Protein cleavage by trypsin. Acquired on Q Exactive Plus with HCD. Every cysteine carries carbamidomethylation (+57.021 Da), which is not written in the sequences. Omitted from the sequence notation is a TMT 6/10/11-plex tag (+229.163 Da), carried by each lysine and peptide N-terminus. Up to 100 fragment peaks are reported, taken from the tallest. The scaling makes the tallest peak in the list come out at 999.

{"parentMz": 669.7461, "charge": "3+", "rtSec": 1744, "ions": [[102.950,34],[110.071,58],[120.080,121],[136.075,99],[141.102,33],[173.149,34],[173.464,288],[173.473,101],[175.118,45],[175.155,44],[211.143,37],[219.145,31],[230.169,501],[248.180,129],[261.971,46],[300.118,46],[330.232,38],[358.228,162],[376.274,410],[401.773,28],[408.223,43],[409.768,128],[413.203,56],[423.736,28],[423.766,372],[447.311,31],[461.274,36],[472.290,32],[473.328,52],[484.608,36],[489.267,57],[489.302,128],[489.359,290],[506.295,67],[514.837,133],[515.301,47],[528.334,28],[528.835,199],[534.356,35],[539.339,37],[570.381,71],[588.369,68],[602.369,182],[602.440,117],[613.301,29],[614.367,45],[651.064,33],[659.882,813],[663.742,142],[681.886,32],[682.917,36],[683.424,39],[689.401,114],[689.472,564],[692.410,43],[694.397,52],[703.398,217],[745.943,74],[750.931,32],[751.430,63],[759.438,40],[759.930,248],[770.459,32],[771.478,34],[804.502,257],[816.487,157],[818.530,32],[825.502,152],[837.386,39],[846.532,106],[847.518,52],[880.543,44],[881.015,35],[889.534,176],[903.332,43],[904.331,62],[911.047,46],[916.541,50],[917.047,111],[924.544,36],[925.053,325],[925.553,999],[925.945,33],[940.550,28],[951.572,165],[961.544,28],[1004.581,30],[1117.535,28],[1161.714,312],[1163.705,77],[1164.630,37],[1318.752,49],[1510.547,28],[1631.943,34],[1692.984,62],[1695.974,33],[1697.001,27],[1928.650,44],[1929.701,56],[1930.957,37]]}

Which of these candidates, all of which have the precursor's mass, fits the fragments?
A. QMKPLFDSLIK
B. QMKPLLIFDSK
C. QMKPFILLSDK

The answer is A. Matched b and y ions stand at 21 for A, 12 for B and 12 for C.

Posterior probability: 99%
Peak labels: 376.274 is y1; 489.359 is y2; 602.440 is y3; 689.472 is y4; 804.502 is y5; 951.572 is y6; 1161.714 is y8; 825.502 is y10 2+; 358.228 is b1; 489.267 is b2; 846.532 is b3; 423.766 is b3 2+; 472.290 is b4 2+; 528.835 is b5 2+; 602.369 is b6 2+; 1318.752 is b7; 659.882 is b7 2+; 703.398 is b8 2+; 759.930 is b9 2+; 1631.943 is b10; 816.487 is b10 2+; 925.553 is b4-H2O; 694.397 is b8-H2O 2+; 750.931 is b9-H2O 2+; 751.430 is b9-NH3 2+; 330.232 is a1; 461.274 is a2; 818.530 is a3; 663.742 is prec-H2O 3+; 211.143 is internal-PL; 489.302 is internal-MK; 120.080 is Imm-F; 230.169 is cleaved tag